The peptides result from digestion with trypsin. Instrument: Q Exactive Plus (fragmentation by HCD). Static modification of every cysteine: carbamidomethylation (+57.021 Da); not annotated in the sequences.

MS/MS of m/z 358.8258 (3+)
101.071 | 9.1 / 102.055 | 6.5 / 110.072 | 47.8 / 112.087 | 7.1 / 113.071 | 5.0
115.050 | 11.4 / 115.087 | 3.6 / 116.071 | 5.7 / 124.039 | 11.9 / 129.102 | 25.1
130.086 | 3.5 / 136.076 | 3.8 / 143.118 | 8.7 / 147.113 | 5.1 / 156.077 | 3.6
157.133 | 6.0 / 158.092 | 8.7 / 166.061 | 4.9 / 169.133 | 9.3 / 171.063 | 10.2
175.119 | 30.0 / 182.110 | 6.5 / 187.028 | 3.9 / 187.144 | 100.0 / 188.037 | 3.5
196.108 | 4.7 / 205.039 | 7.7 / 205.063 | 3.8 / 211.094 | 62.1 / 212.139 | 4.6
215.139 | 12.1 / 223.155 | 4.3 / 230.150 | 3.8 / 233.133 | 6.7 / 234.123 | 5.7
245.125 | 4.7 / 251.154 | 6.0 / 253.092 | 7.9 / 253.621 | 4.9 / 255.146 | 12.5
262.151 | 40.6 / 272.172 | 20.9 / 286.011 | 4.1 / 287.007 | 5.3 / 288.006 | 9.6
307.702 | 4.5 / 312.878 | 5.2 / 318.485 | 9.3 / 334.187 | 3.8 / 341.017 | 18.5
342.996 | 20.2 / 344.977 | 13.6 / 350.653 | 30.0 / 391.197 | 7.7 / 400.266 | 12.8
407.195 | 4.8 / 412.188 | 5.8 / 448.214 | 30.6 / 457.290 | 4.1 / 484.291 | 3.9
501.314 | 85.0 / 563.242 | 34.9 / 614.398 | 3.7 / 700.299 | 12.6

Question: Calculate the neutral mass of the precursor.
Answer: It is 1073.456 Da, since (m/z − 1.00728) × 3 gives that value.

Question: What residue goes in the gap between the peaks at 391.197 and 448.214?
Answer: Peak-to-peak difference 57.017; matches glycine (G), residue mass 57.021.

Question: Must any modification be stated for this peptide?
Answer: Yes. What should be reported: oxidation on M3.

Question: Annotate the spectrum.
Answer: 102.055 immonium E, 110.072 immonium H, 112.087 immonium R-NH3, 115.050 b2, 158.092 y1-NH3, 175.119 y1, 245.125 y2-NH3, 262.151 y2, 350.653 y6²⁺, 391.197 y3, 407.195 y7²⁺, 448.214 y4, 563.242 y5, 700.299 y6

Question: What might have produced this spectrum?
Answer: GGM(ox)IHDGESR
Certainty: almost certain

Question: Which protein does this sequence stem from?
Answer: Alcohol dehydrogenase class-P (ADH1, P06525), residues 123 to 132 (not unique: other genes encoding it, 3).